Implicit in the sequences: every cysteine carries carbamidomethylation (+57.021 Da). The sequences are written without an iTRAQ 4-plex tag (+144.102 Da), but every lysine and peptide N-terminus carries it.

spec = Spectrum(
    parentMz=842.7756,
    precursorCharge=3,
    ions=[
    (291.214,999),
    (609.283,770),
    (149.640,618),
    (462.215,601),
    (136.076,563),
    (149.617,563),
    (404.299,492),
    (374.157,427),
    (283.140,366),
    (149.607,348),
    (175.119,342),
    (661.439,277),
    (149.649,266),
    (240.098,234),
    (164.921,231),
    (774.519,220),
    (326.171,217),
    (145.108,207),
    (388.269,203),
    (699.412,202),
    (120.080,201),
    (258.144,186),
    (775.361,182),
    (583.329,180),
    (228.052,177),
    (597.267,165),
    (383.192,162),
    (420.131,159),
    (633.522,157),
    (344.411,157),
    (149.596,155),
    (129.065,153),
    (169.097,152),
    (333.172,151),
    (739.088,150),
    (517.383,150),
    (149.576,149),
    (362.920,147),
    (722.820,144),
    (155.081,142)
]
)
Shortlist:
  GMEFPSTYEVGPGQQLGSILK, 90%
Mods: only the fixed ones
Chemical formula: C108[13C]6H180N26[15N]2O34S
Monoisotopic mass: 2525.3079 Da
Precursor error: -1.2 ppm
Protein's organism: Mus musculus
Order not shown by the fragments: G1-M2, P5-Q15, G17-S18
Assigned peaks:
291.214 → y1
609.283 → b4
462.215 → b3
136.076 → immonium Y
404.299 → y2
283.140 → int(PGQ)
661.439 → y5
774.519 → y6
145.108 → intact tag
120.080 → immonium F
258.144 → int(LGS)
775.361 → b6-H2O
383.192 → int(EVGP)
333.172 → b2
517.383 → y3
155.081 → int(GP)

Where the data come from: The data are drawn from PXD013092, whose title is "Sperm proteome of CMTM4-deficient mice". The specimen is from Mus musculus. Proteolysis: trypsin. Instrument: Q Exactive.